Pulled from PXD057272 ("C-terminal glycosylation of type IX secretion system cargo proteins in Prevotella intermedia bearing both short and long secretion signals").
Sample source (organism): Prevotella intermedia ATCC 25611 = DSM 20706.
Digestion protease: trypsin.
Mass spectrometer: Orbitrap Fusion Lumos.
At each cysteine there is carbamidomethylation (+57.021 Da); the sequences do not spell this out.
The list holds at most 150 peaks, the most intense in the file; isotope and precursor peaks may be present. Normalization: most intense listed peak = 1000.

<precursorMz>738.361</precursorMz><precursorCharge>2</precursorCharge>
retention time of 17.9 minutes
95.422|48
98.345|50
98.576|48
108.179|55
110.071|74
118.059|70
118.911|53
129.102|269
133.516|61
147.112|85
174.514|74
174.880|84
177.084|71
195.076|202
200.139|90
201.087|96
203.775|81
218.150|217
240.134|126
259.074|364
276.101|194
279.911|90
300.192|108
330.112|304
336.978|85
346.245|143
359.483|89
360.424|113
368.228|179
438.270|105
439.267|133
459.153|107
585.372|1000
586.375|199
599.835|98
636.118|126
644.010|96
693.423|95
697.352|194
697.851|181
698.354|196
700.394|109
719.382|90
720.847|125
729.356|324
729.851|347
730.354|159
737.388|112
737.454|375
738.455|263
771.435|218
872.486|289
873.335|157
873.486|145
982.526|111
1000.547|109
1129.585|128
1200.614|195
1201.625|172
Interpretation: QM(ox)AEQTADPAAKAK (very high)
Theoretical neutral mass: 1474.7086 Da
Bond coverage: 10 of 13
Neutral mass: 1474.707 Da
Assigned peaks: y1-H2O (129.102), y1 (147.112), y2-H2O (200.139), int AE (201.087), y2 (218.150), int PAA (240.134), b2-NH3 (259.074), b2 (276.101), b3-NH3 (330.112), y3 (346.245), int PAAK (368.228), int PAAKA (439.267), b4-NH3 (459.153), y6 (585.372), y6 isotope (586.375), y7 (700.394), p-H2O++ (729.356), p-NH3++ (729.851), p-NH3++ isotope (730.354), y8 (771.435), y9 (872.486), b8-H2O (873.335), y9 isotope (873.486), y10-H2O (982.526), y10 (1000.547), y11 (1129.585), y12 (1200.614), y12 isotope (1201.625)